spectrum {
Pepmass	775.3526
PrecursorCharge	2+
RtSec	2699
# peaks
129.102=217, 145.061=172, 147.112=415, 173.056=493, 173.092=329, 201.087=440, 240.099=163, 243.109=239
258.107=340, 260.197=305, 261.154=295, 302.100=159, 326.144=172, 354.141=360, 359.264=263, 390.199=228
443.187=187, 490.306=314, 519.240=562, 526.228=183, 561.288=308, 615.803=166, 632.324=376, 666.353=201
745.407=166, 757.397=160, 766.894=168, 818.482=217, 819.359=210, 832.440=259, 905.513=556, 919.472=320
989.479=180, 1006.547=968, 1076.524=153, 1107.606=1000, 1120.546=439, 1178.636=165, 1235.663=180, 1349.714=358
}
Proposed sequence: [Carbamyl]-EEQNSSSLLEENK (99%)
Modified residues: carbamylation on the N-terminus
Molecular formula: C61H100N18O29
Precursor mass error: +0.2 ppm
Protein: AT-rich interactive domain-containing protein 4B (ARID4B, Q4LE39)
Location: 752-764
Organism: Homo sapiens
Precursor neutral mass: 1548.691 Da
Peak labels: 129.102 y1-H2O | 145.061 a1 | 147.112 y1 | 173.056 b1 | 261.154 y2 | 302.100 b2 | 390.199 y3 | 519.240 y4 | 615.803 y11-H2O²⁺ | 632.324 y5 | 745.407 y6 | 832.440 y7 | 919.472 y8 | 989.479 y9-NH3 | 1120.546 y10

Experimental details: In terms of species, the sample is from Homo sapiens. His10-SUMO-2 conjugates purified in one step under denaturing conditions, digested, and analysed by label-free LC-MS/MS on a Q Exactive. Experimental condition: strain: U2OS; treatment: untreated; time: 0 h; extract: His10-SUMO-2 conjugate purification (denaturing). The enzyme used for digestion was trypsin. How were the ions fragmented? By HCD.